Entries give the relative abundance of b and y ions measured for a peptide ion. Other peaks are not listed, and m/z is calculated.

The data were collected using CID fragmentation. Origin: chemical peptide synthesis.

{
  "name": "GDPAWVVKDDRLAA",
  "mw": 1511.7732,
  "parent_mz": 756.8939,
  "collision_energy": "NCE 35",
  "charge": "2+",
  "moz": [430.277,493.785,527.225,545.304,586.825,620.309,626.293,660.331,676.852,712.370,725.362,788.426,887.495,968.484,986.563,1083.510,1172.642],
  "int": [241,69,138,655,138,103,482,413,103,276,310,689,999,310,517,138,69],
  "annotation": ["y(4)","y(9)^2","b(5)","y(5)","y(10)^2","b(11)^2","b(6)","y(6)","b(12)^2","b(13)^2","b(7)","y(7)","y(8)","b(9)","y(9)","b(10)","y(10)"]
}

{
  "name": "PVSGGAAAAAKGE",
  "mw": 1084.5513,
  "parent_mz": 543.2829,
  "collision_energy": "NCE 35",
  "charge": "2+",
  "moz": [197.128,205.082,284.160,333.177,341.182,344.685,398.203,404.214,441.246,445.222,469.241,475.251,494.757,611.315,617.325,682.352,688.362,745.384,753.389,802.405,881.484,889.437,938.505,988.506],
  "int": [120,30,60,110,40,30,40,150,90,20,190,140,50,110,200,110,60,100,250,100,80,999,20,40],
  "annotation": ["b(2)","y(2)","b(3)","y(3)","b(4)","y(8)^2","b(5)","y(4)","b(11)^2","y(11)^2","b(6)","y(5)","y(12)^2","b(8)","y(7)","b(9)","y(8)","y(9)","b(10)","y(10)","b(11)","y(11)","b(12)","y(12)"]
}

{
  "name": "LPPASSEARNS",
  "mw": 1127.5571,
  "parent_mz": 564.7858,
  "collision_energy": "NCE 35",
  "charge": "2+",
  "moz": [211.144,308.197,379.234,447.231,455.243,459.717,466.266,508.244,512.265,553.298,576.274,663.306,682.341,750.338,753.378,821.375,909.479,918.428],
  "int": [120,10,30,30,20,240,30,999,40,30,20,50,20,70,10,40,10,759],
  "annotation": ["b(2)","b(3)","b(4)","y(4)","b(9)^2","y(9)^2","b(5)","y(10)^2","b(10)^2","b(6)","y(5)","y(6)","b(7)","y(7)","b(8)","y(8)","b(9)","y(9)"]
}

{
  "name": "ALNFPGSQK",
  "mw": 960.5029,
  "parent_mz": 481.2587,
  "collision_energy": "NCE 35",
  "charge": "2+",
  "moz": [147.113,185.128,299.171,362.203,389.198,419.225,446.240,516.278,543.293,600.314,663.346,687.346,777.389,815.405],
  "int": [10,240,230,20,290,90,450,999,20,10,420,10,999,30],
  "annotation": ["y(1)","b(2)","b(3)","y(3)","y(7)^2","y(4)","b(4)","y(5)","b(5)","b(6)","y(6)","b(7)","y(7)","b(8)"]
}

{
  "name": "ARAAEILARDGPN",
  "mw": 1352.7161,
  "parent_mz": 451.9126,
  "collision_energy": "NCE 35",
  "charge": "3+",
  "moz": [228.146,230.114,287.135,306.677,315.154,363.219,371.696,398.737,402.162,428.238,476.788,492.759,499.262,534.301,558.263,562.812,563.796,611.339,612.346,629.300,641.847,725.430,742.384],
  "int": [30,190,40,200,140,999,500,360,150,90,410,10,100,90,190,609,539,130,569,599,30,80,100],
  "annotation": ["b(2)","y(2)","y(3)","b(6)^2","y(6)^2","b(7)^2","y(7)^2","b(8)^2","y(4)","y(8)^2","b(9)^2","y(9)^2","b(5)","b(10)^2","y(5)","b(11)^2","y(11)^2","b(12)^2","b(6)","y(6)","y(12)^2","b(7)","y(7)"]
}

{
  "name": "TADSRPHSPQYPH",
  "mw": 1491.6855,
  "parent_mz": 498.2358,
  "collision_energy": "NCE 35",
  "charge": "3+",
  "moz": [156.077,173.092,253.130,288.119,321.156,364.672,375.151,383.186,416.193,426.702,433.201,475.228,481.728,531.252,539.257,544.251,559.778,603.294,620.789,628.305,641.304,660.808,669.315,696.326,728.336,765.364,852.396,865.395,962.448],
  "int": [82,103,82,41,113,113,51,165,72,319,41,93,93,41,62,31,41,247,113,10,237,999,247,227,62,62,51,10,21],
  "annotation": ["y(1)","b(2)","y(2)","b(3)","y(5)^2","y(6)^2","b(4)","b(7)^2","y(3)","b(8)^2","y(7)^2","b(9)^2","y(8)^2","b(5)","b(10)^2","y(4)","y(9)^2","y(10)^2","b(11)^2","b(6)","y(5)","y(11)^2","b(12)^2","y(12)^2","y(6)","b(7)","b(8)","y(7)","y(8)"]
}

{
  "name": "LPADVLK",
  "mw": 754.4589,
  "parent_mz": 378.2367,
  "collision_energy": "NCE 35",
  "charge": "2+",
  "moz": [147.113,211.144,321.695,359.265,397.208,474.292,496.277,545.329,609.361,642.382],
  "int": [20,50,999,60,30,20,10,220,20,350],
  "annotation": ["y(1)","b(2)","y(6)^2","y(3)","b(4)","y(4)","b(5)","y(5)","b(6)","y(6)"]
}

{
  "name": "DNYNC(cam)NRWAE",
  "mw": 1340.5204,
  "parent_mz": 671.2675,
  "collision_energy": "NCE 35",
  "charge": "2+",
  "moz": [219.098,230.077,393.140,405.177,469.183,507.183,556.733,561.278,562.222,597.741,613.754,675.321,781.257,835.352,937.358,949.394,1112.458,1123.437,1194.474],
  "int": [80,60,40,90,20,40,150,100,130,999,40,20,20,130,250,210,60,290,140],
  "annotation": ["y(2)","b(2)","b(3)","y(3)","b(7)^2","b(4)","y(8)^2","y(4)","b(8)^2","b(9)^2","y(9)^2","y(5)","b(6)","y(6)","b(7)","y(7)","y(8)","b(8)","b(9)"]
}

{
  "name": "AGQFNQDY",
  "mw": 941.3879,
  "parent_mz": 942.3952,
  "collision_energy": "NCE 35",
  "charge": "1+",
  "moz": [404.193,425.167,518.236,539.210,646.294,686.278,761.321,814.337,871.358],
  "int": [60,40,210,180,370,200,999,100,20],
  "annotation": ["b(4)","y(3)","b(5)","y(4)","b(6)","y(5)","b(7)","y(6)","y(7)"]
}

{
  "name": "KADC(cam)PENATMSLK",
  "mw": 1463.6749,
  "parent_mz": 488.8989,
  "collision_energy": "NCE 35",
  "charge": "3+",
  "moz": [200.139,260.197,286.628,290.162,315.166,325.681,347.229,351.150,382.702,408.171,443.690,475.197,478.269,494.214,495.750,559.734,572.250,575.765,579.317,603.250,633.279,650.354,659.792,668.797,701.292,764.397,815.335,886.372],
  "int": [36,18,54,73,73,54,127,763,200,436,999,418,454,54,127,36,36,36,654,54,73,345,127,36,218,454,54,36],
  "annotation": ["b(2)","y(2)","b(5)^2","y(5)^2","b(3)","y(6)^2","y(3)","b(6)^2","y(7)^2","b(7)^2","b(8)^2","b(4)","y(4)","b(9)^2","y(9)^2","b(10)^2","b(5)","y(10)^2","y(5)","b(11)^2","y(11)^2","y(6)","b(12)^2","y(12)^2","b(6)","y(7)","b(7)","b(8)"]
}

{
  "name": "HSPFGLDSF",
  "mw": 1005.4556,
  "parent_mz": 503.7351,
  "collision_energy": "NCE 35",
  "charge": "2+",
  "moz": [166.086,225.098,235.113,253.118,263.624,320.166,322.151,368.145,377.680,421.196,469.219,481.229,526.241,538.251,639.325,685.319,754.352,782.372,841.384],
  "int": [529,220,50,509,10,40,10,270,30,739,120,340,60,60,669,20,729,180,999],
  "annotation": ["y(1)","b(2)","b(4)^2","y(2)","b(5)^2","b(6)^2","b(3)","y(3)","b(7)^2","b(8)^2","b(4)","y(4)","b(5)","y(5)","b(6)","y(6)","b(7)","y(7)","b(8)"]
}